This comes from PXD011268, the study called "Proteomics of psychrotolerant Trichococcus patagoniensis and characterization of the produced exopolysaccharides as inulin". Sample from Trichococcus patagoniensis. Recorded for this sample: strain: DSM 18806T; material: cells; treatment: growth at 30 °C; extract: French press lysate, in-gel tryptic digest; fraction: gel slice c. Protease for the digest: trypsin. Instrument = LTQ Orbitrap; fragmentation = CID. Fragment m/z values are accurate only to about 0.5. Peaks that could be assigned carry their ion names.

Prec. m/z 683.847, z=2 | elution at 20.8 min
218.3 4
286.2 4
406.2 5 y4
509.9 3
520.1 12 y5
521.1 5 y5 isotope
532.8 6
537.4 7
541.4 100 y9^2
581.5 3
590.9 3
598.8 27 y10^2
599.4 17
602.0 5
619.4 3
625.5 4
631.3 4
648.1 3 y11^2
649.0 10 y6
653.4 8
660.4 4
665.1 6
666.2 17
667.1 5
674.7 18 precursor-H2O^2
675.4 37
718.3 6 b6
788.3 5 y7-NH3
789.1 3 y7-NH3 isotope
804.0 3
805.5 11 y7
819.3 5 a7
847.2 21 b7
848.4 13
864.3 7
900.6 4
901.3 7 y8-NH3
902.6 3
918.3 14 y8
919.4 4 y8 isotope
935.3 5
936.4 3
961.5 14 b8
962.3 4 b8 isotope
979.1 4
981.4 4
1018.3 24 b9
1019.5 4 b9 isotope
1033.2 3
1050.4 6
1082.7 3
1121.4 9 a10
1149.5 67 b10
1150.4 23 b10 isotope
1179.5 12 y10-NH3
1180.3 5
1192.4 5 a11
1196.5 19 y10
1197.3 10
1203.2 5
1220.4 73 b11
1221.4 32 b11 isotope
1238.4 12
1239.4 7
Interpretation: AVDYLRENGMAK
Est. probability: 0.99
Modifications: none
Chemical formula: C58H95N17O19S
Theoretical neutral mass: 1365.6711 Da
Share of listed intensity explained: 69%
Cleavages seen: 11 of 11
Neutral mass: 1365.679 Da
Stretches of unproven order: none